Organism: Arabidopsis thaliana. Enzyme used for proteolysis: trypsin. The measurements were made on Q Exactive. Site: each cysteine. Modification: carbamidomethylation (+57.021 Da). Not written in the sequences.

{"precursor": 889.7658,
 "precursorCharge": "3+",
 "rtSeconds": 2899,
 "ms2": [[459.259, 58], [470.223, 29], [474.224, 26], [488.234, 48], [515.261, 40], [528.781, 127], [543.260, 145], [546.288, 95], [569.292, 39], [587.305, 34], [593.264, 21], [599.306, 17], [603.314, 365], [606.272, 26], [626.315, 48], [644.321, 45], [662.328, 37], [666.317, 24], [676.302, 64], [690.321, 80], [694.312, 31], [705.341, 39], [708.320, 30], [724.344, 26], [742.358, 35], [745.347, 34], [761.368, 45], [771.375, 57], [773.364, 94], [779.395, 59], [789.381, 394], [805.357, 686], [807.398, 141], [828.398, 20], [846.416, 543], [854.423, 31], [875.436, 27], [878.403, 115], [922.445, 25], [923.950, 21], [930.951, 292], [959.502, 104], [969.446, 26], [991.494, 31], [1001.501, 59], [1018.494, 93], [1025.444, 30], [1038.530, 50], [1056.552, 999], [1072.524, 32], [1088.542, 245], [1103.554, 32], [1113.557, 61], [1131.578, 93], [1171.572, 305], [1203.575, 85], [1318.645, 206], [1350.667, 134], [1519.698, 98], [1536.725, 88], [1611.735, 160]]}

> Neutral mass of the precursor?
2666.276 Da, the result of (m/z minus 1.00728) times 3.

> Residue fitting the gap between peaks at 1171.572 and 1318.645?
The step is 147.073; phenylalanine (F) has residue mass 147.068 and matches it.

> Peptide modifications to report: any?
Reportable modification: yes; dioxidation on W13.

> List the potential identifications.
1) LTGTDVGYPGGLW[Dioxidation]FDPLGWGSGSPAK, 90%

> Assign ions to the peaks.
y5	459.26
y6	546.29
y7	603.31
y8	789.38
y9	846.42
y10	959.50
y11	1056.55
y11^2+	528.78
y12	1171.57
y13	1318.65
y14	1536.73
y18^2+	930.95
b5	488.23
b6	587.31
b7	644.32
b8	807.40
b11	1018.49
b12	1131.58
b15	1611.74
y8-18	771.38
y9-18	828.40
y11-18	1038.53
y14-17	1519.70
y18-17^2+	922.45
b5-18	470.22
b6-18	569.29
b7-18	626.32
b12-18	1113.56
a8	779.40
int PGGLW[Dioxidation]	543.26

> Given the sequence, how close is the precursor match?
The m/z calculates to 889.7624, so the error is +3.9 ppm.

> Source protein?
Photosystem I chlorophyll a/b-binding protein 2, chloroplastic (LHCA2, Q9SYW8), residues 176 to 201 (shared; other genes: 1).